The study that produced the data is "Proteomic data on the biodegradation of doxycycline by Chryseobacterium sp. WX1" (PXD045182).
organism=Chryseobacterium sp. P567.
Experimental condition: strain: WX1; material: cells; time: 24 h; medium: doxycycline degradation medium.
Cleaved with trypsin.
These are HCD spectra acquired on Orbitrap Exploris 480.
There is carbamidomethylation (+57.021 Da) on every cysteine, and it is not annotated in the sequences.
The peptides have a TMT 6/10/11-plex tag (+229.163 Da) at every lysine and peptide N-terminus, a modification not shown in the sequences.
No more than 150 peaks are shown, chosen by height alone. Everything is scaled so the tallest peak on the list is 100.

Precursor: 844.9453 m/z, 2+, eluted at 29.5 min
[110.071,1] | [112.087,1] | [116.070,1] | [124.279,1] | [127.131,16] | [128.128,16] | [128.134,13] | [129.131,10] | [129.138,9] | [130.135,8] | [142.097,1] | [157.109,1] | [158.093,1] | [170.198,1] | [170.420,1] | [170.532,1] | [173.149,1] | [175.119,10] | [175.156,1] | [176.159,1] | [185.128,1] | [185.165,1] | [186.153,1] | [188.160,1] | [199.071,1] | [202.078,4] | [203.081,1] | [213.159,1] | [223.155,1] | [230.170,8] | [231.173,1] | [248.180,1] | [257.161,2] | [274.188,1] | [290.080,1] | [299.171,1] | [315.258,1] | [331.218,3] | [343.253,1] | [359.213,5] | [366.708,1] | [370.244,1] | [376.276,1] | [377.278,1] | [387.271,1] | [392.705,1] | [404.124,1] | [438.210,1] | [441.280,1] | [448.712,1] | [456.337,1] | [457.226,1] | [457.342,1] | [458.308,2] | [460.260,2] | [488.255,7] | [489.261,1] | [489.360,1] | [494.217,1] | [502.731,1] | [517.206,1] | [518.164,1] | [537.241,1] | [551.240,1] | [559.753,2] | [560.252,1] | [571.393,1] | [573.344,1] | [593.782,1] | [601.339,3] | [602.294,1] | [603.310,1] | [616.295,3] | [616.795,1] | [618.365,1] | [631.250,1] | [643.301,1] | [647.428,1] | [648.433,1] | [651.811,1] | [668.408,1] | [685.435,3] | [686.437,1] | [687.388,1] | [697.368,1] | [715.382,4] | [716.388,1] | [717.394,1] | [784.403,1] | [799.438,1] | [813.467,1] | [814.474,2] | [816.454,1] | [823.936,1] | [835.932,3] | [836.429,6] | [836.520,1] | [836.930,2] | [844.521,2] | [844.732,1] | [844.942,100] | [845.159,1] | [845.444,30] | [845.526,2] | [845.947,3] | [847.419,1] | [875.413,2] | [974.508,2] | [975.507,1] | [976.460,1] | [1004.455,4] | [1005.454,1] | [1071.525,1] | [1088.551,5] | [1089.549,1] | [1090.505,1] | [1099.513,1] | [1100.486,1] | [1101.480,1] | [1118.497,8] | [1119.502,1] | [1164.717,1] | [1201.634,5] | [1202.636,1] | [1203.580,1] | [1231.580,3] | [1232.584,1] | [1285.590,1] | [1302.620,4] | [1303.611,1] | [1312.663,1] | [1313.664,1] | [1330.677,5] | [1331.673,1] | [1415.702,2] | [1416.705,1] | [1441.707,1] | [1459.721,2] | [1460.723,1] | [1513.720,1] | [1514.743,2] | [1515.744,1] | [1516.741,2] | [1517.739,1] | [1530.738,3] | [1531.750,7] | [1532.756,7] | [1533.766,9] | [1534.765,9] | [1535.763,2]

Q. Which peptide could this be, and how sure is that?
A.
1) EELNCENIALVR [firm, 99%]

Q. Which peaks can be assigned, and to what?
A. 175.119 (y1) | 274.188 (y2) | 387.271 (y3) | 458.308 (y4) | 571.393 (y5) | 685.435 (y6) | 814.474 (y7) | 974.508 (y8) | 1088.551 (y9) | 1201.634 (y10) | 1330.677 (y11) | 359.213 (b1) | 488.255 (b2) | 601.339 (b3) | 715.382 (b4) | 875.413 (b5) | 1004.455 (b6) | 1118.497 (b7) | 1231.580 (b8) | 1302.620 (b9) | 1415.702 (b10) | 157.109 (y1-H2O) | 158.093 (y1-NH3) | 257.161 (y2-NH3) | 370.244 (y3-NH3) | 441.280 (y4-NH3) | 668.408 (y6-NH3) | 1071.525 (y9-NH3) | 1312.663 (y11-H2O) | 697.368 (b4-H2O) | 1100.486 (b7-H2O) | 1285.590 (b9-NH3) | 331.218 (a1) | 460.260 (a2) | 573.344 (a3) | 687.388 (a4) | 847.419 (a5) | 976.460 (a6) | 1090.505 (a7) | 1203.580 (a8) | 835.932 (precursor-H2O++) | 836.429 (precursor-NH3++) | 844.942 (precursor++) | 185.128 (IA internal) | 185.165 (LV-CO internal) | 213.159 (LV internal) | 290.080 (CE internal) | 299.171 (NIA internal) | 404.124 (NCE internal) | 517.206 (ELNC internal) | 518.164 (NCEN internal) | 112.087 (imm(R-NH3)) | 230.170 (tag ion) | 127.131 (reporter ion) | 128.128 (reporter ion) | 128.134 (reporter ion) | 129.131 (reporter ion) | 129.138 (reporter ion) | 130.135 (reporter ion) | 231.173 (tag ion 13C) | 489.261 (b2 13C) | 686.437 (y6 13C) | 716.388 (b4 13C) | 717.394 (b4 13C2) | 836.930 (precursor-NH3++ 13C) | 845.444 (precursor++ 13C) | 845.947 (precursor++ 13C2) | 975.507 (y8 13C) | 1005.454 (b6 13C) | 1089.549 (y9 13C) | 1101.480 (b7-H2O 13C) | 1119.502 (b7 13C) | 1202.636 (y10 13C) | 1232.584 (b8 13C) | 1313.664 (y11-H2O 13C) | 1331.673 (y11 13C) | 1416.705 (b10 13C)

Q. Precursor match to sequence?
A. A theoretical m/z of 844.9456 puts the error at -0.3 ppm.

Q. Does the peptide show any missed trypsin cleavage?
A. Missed cleavages: none.

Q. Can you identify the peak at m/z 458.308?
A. The m/z 458.308 peak is y4, meaning the last 4 residues (ALVR), charge 1+.

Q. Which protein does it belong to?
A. oxoglutarate dehydrogenase (succinyl-transferring) (EU348_07545, A0A411DKZ5, Chryseobacterium indologenes), residues 833 to 844; the same sequence is also encoded elsewhere (other genes: 2).